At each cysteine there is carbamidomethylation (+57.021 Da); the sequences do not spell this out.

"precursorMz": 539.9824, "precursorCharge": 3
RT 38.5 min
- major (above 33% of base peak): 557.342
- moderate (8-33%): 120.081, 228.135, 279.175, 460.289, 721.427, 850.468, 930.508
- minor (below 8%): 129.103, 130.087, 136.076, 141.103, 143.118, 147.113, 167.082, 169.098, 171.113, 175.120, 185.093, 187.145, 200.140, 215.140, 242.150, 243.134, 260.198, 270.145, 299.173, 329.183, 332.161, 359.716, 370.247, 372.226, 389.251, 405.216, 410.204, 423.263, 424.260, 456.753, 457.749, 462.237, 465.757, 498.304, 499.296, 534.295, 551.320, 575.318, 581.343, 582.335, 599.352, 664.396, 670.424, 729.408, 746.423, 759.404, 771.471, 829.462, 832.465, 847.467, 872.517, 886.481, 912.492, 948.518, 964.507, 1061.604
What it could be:
  KIQQTFTTIPATLR	near certain
Formula: C73H124N20O21
Calculated monoisotopic mass: 1616.9250 Da
Mass error: +0.2 ppm
Matched intensity: 61%
Backbone bonds with an ion: 10 of 13
Observed mass: 1616.925 Da
Peak identities: 120.081 = F immonium; 141.103 = int. PA-CO; 169.098 = int. PA; 175.120 = y1+; 187.145 = int. TI-CO; 215.140 = int. TI; 242.150 = int. IQ; 270.145 = int. PAT; 279.175 = y5++; 370.247 = b3+; 372.226 = y3-NH3+; 389.251 = y3+; 460.289 = y4+; 465.757 = b8-H2O++; 498.304 = b4+; 557.342 = y5+; 581.343 = b5-H2O+; 599.352 = b5+; 670.424 = y6+; 746.423 = b6+; 771.471 = y7+; 829.462 = b7-H2O+; 847.467 = b7+; 872.517 = y8+; 930.508 = b8-H2O+; 948.518 = b8+; 1061.604 = b9+
Looks chimeric with: GGLEGIQYIK [z=2] - 147.113 = y1+; 228.135 = b3+; 260.198 = y2+; 423.263 = y3+; 551.320 = y4+; 721.427 = y6+; 850.468 = y7+

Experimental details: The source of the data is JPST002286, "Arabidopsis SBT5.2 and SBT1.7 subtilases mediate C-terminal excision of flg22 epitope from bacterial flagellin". Recorded for this sample: organism: Arabidopsis thaliana; strain: Columbia; material: submerged culture medium; genotype: wild type; medium: B5 liquid medium with 1% sucrose; extract: Lys-C/trypsin digest. The digestion used trypsin. Spectra were acquired by HCD fragmentation; the instrument was Q Exactive.